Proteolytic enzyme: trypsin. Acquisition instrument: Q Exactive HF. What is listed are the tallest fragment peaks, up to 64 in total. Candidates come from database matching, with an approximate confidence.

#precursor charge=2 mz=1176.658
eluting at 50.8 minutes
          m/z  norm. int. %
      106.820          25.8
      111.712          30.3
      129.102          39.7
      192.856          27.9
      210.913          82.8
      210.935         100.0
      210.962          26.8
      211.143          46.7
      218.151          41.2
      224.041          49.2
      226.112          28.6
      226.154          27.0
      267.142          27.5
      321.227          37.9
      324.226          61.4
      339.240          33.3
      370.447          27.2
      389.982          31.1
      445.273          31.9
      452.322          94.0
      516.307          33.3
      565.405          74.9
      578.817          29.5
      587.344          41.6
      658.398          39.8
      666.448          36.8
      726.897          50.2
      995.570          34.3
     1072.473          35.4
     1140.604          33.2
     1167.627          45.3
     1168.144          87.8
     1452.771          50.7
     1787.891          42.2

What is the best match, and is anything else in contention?
KPLIITGSNAGSEAIIEAAANIAK [0.99]

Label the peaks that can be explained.
m/z 129.102: y1-18
m/z 211.143: PL internal
m/z 218.151: y2
m/z 226.154: b2
m/z 321.227: b3-18
m/z 324.226: PLI internal
m/z 339.240: b3
m/z 445.273: y4
m/z 452.322: b4
m/z 516.307: y5
m/z 565.405: b5
m/z 587.344: y6
m/z 658.398: y7
m/z 666.448: b6
m/z 726.897: b15^2
m/z 995.570: b10
m/z 1167.627: precursor-18^2
m/z 1168.144: precursor-17^2
m/z 1452.771: b15
m/z 1787.891: y19